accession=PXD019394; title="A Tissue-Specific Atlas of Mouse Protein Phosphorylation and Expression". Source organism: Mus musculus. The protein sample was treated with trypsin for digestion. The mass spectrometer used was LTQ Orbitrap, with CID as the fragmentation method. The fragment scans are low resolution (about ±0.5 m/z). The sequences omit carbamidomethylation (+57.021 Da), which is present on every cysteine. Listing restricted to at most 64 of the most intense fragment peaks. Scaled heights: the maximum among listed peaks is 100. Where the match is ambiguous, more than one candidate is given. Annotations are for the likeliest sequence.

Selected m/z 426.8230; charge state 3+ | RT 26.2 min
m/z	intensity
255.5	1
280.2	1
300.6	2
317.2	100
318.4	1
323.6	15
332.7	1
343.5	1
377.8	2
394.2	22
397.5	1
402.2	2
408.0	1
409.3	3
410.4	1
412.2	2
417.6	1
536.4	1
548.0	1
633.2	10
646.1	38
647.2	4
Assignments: y(5) 633.2; y(5)++ 317.2; b(5) 646.1; b(5)++ 323.6; precursor-H3PO4+++ 394.2; b(5) isotope 647.2
Suggested sequence: HDT[Phospho]PDPS[Phospho]PPR (60%); alternatively other (40%)
Measured neutral mass: 1277.447 Da